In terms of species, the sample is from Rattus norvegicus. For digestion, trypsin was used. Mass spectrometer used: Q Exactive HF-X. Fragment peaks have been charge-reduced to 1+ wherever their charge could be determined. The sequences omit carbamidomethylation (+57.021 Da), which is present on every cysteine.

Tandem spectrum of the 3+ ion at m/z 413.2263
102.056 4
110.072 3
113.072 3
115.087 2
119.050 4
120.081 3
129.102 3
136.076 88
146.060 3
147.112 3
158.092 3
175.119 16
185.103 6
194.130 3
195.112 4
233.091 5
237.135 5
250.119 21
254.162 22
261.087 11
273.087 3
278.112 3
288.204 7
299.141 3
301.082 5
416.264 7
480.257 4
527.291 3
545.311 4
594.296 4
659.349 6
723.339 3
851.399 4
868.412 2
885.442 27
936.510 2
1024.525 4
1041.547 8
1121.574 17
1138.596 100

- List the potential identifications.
  * VPRPENEQLR [secure]

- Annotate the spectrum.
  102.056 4 immonium E
110.072 3 unknown
113.072 3 unknown
115.087 2 unknown
119.050 4 unknown
120.081 3 unknown
129.102 3 unknown
136.076 88 unknown
146.060 3 unknown
147.112 3 unknown
158.092 3 y1-NH3
175.119 16 y1
185.103 6 unknown
194.130 3 unknown
195.112 4 unknown
233.091 5 unknown
237.135 5 unknown
250.119 21 unknown
254.162 22 internal PR
261.087 11 unknown
273.087 3 unknown
278.112 3 unknown
288.204 7 y2
299.141 3 unknown
301.082 5 unknown
416.264 7 y3
480.257 4 internal PRPE
527.291 3 y4-H2O
545.311 4 y4
594.296 4 unknown
659.349 6 y5
723.339 3 internal PRPENE
851.399 4 unknown
868.412 2 y7-NH3
885.442 27 y7
936.510 2 unknown
1024.525 4 y8-NH3
1041.547 8 y8
1121.574 17 y9-NH3
1138.596 100 y9

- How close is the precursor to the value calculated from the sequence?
  By calculation the m/z is 413.2264, which means an error of -0.3 ppm.

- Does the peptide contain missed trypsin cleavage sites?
  Missed cleavages: none.

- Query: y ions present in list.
  y1, y2, y3, y4, y5, y7, y8 and y9.

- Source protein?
  LSM14A mRNA processing body assembly factor (Lsm14a, A0A0G2JUK2), residues 244 to 253; number of other genes with the same peptide: 1.